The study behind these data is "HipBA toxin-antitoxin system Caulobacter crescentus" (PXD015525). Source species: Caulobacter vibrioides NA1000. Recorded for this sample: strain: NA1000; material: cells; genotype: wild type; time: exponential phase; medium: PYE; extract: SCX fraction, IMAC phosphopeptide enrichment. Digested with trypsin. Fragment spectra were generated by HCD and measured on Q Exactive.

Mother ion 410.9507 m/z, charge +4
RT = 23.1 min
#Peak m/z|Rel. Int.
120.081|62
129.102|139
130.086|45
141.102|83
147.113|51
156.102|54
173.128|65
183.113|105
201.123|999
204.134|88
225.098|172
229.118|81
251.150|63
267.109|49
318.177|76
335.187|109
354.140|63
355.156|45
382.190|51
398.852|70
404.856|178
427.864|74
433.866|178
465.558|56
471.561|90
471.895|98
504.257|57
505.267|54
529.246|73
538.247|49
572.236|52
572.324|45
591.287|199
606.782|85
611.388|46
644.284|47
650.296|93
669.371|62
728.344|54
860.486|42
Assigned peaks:
m/z 147.113: y1 +K
m/z 204.134: y2 +G
m/z 318.177: y3 +N
m/z 504.257: y4 +W
m/z 591.287: y5 +S
m/z 728.344: y6 +H
m/z 538.247: y9²⁺ +EFA
m/z 606.782: y10²⁺ +H
m/z 404.856: y10³⁺
m/z 650.296: y11²⁺ +S
m/z 433.866: y11³⁺
m/z 471.561: y12³⁺ +L
m/z 229.118: b2 +DL
m/z 129.102: y1-H2O
m/z 130.086: y1-NH3
m/z 529.246: y9-H2O²⁺
m/z 201.123: a2
m/z 225.098: int. SH
m/z 267.109: int. HE
m/z 354.140: int. SHE
m/z 120.081: Imm-F
m/z 471.895: y12³⁺ M+1
Likeliest peptide: DLLSHEFAHSWNGK (99%)
PTMs: none | Molecular formula: C74H105N21O22 | Calculated mass: 1639.7743 Da | Precursor mass error: -0.4 ppm | Backbone bonds with an ion: 10 of 13 | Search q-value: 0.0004 | Species: Caulobacter vibrioides | Stretches of unproven order: D1-L2, E6-A8